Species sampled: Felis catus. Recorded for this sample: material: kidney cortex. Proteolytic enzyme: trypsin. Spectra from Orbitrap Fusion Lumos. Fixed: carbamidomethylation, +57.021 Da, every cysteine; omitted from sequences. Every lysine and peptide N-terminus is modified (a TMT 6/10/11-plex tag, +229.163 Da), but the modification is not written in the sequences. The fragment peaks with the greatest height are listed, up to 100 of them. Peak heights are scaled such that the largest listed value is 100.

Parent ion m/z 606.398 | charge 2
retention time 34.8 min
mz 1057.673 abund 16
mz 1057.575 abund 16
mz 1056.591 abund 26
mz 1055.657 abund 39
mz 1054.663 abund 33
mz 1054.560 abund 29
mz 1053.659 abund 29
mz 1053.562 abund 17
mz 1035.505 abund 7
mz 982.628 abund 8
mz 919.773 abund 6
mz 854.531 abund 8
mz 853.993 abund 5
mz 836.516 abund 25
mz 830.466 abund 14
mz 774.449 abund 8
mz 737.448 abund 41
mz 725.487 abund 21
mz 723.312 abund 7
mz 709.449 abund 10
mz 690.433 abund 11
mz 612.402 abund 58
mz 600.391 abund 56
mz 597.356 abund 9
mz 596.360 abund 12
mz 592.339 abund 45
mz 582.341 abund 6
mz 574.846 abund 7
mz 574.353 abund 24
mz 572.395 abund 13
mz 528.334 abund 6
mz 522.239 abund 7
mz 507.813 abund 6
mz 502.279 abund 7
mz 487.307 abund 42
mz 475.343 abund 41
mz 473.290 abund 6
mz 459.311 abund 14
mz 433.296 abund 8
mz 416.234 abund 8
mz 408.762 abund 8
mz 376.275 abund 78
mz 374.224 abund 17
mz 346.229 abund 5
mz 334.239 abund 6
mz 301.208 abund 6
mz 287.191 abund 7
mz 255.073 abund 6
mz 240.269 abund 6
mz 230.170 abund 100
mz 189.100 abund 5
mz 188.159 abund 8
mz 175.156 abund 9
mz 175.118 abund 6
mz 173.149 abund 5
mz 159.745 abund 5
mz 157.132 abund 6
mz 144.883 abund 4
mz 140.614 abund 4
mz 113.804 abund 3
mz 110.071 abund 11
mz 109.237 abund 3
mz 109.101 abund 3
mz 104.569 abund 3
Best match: GSLIHVK (0.99)
Modifications: only the fixed ones
Source protein: Carboxylic ester hydrolase (CES2, A0ABI7W7D5)
Location: 62-68
Residues whose order the peaks leave open: none
Peak annotations:
mz,ion
230.17,whole tag
376.28,y1+
612.40,y3+
600.39,b4+
487.31,b3+
737.45,b5+
475.34,y2+
836.52,b6+
725.49,y4+
374.22,b2+
459.31,a3+
572.40,a4+
110.07,immonium H
709.45,a5+
287.19,b1+
346.23,a2+